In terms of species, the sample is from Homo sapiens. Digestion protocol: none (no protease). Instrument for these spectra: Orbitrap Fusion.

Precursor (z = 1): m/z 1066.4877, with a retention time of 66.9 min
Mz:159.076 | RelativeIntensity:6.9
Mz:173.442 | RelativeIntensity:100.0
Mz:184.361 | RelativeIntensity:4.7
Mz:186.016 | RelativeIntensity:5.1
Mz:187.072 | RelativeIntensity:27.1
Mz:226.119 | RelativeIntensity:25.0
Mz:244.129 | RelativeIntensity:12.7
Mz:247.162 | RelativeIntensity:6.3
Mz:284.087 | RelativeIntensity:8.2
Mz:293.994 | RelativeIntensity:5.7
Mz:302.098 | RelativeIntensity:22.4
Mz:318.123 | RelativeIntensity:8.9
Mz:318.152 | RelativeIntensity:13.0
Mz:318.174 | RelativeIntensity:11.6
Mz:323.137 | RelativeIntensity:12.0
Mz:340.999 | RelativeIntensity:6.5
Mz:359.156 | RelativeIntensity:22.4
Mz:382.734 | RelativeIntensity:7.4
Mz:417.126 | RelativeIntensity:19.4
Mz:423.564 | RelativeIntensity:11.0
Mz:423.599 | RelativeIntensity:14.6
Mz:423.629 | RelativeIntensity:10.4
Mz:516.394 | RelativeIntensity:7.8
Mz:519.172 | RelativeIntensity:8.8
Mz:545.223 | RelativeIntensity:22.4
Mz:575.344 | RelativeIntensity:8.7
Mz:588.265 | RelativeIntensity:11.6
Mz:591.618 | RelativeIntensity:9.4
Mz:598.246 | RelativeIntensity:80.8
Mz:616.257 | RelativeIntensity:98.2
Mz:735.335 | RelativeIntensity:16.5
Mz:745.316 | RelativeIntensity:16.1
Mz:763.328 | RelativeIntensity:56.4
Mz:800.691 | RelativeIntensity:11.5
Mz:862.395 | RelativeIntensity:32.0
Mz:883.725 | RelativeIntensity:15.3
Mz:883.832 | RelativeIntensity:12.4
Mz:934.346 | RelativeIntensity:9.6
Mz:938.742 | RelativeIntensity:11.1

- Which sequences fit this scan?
  GEDDKAFVW - 99%

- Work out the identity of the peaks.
  159.076 [a2], 187.072 [b2], 244.129 [int DK], 302.098 [b3], 359.156 [int DDK], 417.126 [b4], 545.223 [b5], 588.265 [a6], 598.246 [b6-H2O], 616.257 [b6], 735.335 [a7], 745.316 [b7-H2O], 763.328 [b7], 862.395 [b8]

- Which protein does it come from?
  Angio-associated migratory cell protein (AAMP, Q13685), residues 111 to 119.

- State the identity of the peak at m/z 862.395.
  m/z 862.395 is labelled b8, which refers to the first 8 residues (GEDDKAFV), charge 1+.

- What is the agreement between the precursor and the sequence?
  Calculated m/z: 1066.4840; error: +3.5 ppm.